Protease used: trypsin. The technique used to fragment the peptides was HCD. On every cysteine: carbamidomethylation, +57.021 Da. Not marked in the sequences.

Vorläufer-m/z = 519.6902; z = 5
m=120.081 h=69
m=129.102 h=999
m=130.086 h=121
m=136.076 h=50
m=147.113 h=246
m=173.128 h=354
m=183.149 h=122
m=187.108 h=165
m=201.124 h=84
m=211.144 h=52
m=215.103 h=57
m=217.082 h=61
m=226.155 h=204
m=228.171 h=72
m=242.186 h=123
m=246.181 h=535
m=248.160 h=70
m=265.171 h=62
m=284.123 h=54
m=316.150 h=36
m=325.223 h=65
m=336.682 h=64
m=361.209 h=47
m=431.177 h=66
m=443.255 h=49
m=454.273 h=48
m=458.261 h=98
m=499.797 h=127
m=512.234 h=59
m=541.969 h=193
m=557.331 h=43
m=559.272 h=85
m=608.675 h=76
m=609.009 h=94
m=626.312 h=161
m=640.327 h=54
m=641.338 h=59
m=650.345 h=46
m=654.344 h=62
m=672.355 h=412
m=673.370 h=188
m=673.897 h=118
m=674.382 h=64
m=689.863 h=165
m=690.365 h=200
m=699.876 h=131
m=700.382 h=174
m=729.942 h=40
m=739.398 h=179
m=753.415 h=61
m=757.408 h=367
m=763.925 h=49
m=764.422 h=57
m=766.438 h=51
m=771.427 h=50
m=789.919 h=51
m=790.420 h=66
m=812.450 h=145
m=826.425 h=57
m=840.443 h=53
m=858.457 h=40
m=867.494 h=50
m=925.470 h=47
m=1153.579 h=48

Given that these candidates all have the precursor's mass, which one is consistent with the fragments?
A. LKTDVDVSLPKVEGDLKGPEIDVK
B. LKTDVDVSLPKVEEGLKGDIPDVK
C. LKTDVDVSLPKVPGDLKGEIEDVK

A, namely LKTDVDVSLPKVEGDLKGPEIDVK. Matching the b and y ions to the spectrum gives 20 for A, 16 for B and 16 for C.

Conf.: firm, 99%
Peaks accounted for: [(129.102, "y1-H2O"), (130.086, "y1-NH3"), (147.113, "y1"), (173.128, "internal-SL-CO"), (183.149, "internal-LP-CO"), (187.108, "internal-VS"), (201.124, "internal-SL"), (211.144, "internal-LP"), (215.103, "internal-DV"), (217.082, "internal-TD"), (226.155, "internal-PK"), (228.171, "y2-H2O"), (242.186, "b2"), (246.181, "y2"), (284.123, "internal-GPE"), (316.150, "internal-TDV"), (325.223, "b3-H2O"), (336.682, "b6^2"), (361.209, "y3"), (431.177, "internal-TDVD"), (443.255, "y8^2"), (458.261, "b4"), (499.797, "y9^2"), (541.969, "y15^3"), (557.331, "b5"), (608.675, "y17^3"), (609.009, "y17^3+i"), (626.312, "internal-PKVEGD"), (641.338, "y12-H2O^2"), (650.345, "y12^2"), (654.344, "b6-H2O"), (672.355, "b6"), (699.876, "y13^2"), (700.382, "y6"), (739.398, "y7-H2O"), (753.415, "b7-H2O"), (757.408, "y7"), (763.925, "y14^2"), (764.422, "y14^2+i"), (771.427, "b7"), (789.919, "b15-H2O^2"), (790.420, "b15-NH3^2"), (812.450, "y15^2"), (840.443, "b8-H2O"), (858.457, "b8"), (867.494, "y8-H2O")]